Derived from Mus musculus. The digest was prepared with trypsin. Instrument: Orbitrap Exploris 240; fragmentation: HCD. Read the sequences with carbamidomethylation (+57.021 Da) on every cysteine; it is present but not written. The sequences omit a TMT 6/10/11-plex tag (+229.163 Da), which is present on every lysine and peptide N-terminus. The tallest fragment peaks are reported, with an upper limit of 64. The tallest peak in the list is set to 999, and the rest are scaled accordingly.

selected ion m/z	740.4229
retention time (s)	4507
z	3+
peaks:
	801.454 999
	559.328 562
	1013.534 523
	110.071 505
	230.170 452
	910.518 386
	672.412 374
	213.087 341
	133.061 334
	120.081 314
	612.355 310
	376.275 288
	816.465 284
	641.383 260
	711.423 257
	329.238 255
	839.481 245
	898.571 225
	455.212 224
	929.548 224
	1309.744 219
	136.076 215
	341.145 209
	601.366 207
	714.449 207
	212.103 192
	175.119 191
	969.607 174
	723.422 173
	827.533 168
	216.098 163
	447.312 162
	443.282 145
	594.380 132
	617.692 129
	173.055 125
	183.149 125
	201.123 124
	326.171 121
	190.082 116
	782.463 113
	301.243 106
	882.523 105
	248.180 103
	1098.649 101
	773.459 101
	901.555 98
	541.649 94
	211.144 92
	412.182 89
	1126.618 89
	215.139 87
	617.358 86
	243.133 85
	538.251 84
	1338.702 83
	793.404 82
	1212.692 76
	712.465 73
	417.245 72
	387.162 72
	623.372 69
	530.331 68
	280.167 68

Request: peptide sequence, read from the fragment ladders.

Given a precursor m/z of 740.4229 and a charge of 3+, the neutral mass equals 2218.247 Da.

Starting from water plus a proton (19.018), the y series reads from the C-terminus:
y1 175.119: +156.101 = R
y3 417.245: +242.126 = possibly E + L/I
y4 530.331: +113.086 = L/I
y5 601.366: +71.035 = A
y6 714.449: +113.083 = L/I
y7 827.533: +113.084 = L/I
y8 898.571: +71.038 = A
y9 969.607: +71.036 = A
y10 1098.649: +129.042 = E
y11 1212.692: +114.043 = N
y12 1309.744: +97.052 = P
The last y ion falls 909.51 short of MH+, which corresponds to residues not identified by this step

From a start of one proton (1.007), the b ions read from the N-terminal end:
b1 329.238: +328.231 = V with the terminal +229.16
b ion 612.355: +283.117 = possibly P + W
b ion 711.423: +99.068 = V
b ion 782.463: +71.040 = A
b ion 839.481: +57.018 = G
b ion 910.518: +71.037 = A

Partial sequence: V<gap 283.117>VAGAPNEAALLAL<gap 242.126>R. L is written for L/I.

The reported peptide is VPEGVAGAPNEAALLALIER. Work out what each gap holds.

283.117 = PEG (calculated 283.117)
242.126 = IE (calculated 242.127)
The peptide's calculated mass is 2218.252 Da.

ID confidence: 0.99
Interpreted peaks: 230.170 intact tag, 910.518 b8, 612.355 b4, 711.423 b5, 329.238 b1, 839.481 b7, 898.571 y8, 1309.744 y12, 341.145 internal PNE, 601.366 y5, 714.449 y6, 175.119 y1, 969.607 y9, 827.533 y7, 782.463 b6, 301.243 a1, 882.523 a8, 1098.649 y10, 412.182 internal APNE, 1212.692 y11, 417.245 y3, 530.331 y4